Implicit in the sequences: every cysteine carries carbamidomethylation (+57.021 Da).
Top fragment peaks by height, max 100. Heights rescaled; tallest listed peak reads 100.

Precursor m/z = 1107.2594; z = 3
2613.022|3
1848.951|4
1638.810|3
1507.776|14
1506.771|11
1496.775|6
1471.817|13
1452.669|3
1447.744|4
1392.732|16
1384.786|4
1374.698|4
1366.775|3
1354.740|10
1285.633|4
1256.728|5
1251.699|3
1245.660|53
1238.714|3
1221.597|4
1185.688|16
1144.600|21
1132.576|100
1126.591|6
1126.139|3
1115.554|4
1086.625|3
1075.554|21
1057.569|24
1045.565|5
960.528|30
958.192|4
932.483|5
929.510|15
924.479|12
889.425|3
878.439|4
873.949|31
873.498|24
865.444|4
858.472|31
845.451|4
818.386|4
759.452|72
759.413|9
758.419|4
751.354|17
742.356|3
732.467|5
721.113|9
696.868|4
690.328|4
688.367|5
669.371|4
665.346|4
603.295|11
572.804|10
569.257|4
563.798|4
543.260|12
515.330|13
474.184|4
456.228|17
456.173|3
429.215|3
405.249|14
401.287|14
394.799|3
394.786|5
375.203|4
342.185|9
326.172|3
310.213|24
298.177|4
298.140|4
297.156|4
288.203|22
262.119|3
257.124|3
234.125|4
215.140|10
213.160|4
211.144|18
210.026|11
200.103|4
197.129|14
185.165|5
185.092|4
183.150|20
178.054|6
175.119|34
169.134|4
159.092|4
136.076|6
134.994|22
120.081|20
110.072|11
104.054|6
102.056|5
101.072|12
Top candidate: LTIPPPLGPEAVAQSPLMNFLGDSNPFNLLR picked at isotope +1
How sure: 90%
Lower-ranked matches: nothing close
Share of listed intensity explained: 65%; Bonds covered: 20 of 30; Protein match: B-cell lymphoma/leukemia 11B (BCL11B, Q9C0K0); Protein's organism: Homo sapiens; Stretches of unproven order: L1-T2, I3-P4, P5-L7, G8-A11, P16-M18, P26-F27
Annotated peaks:
  101.072 Imm-Q
  102.056 Imm-E
  104.054 Imm-M
  120.081 Imm-F
  175.119 y_1
  183.150 IP-CO internal
  185.092 SP internal
  197.129 b_2-H2O
  200.103 AQ internal
  211.144 IP internal
  215.140 b_2
  234.125 NF-CO internal
  262.119 NF internal
  288.203 y_2
  298.140 PEA internal
  298.177 SPL internal
  310.213 b_3-H2O
  342.185 PLM internal
  375.203 NFL internal
  401.287 y_3
  405.249 IPPP internal
  429.215 SPLM internal
  456.228 PLMN internal
  515.330 y_4
  603.295 PLMNF internal
  696.868 y_12^2
  732.467 b_7
  759.452 y_6
  873.498 y_7
  924.479 y_16^2
  960.528 y_8
  1075.554 y_9
  1086.625 b_11
  1115.554 y_10-NH3
  1132.576 y_10
  1185.688 b_12
  1238.714 b_13-H2O
  1245.660 y_11
  1256.728 b_13
  1285.633 y_24-NH3^2
  1366.775 b_14-H2O
  1384.786 b_14
  1392.732 y_12
  1447.744 y_27^2
  1471.817 b_15
  1506.771 y_13
  1507.776 y_13 M+1

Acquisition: Material from Homo sapiens was analysed. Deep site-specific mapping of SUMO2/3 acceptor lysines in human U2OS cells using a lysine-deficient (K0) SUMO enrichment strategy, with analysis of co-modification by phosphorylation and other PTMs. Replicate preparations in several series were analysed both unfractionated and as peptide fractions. The sample: strain: U2OS; material: cells; method: Q Exactive HF. The protease here was trypsin. Method used for fragmentation: HCD.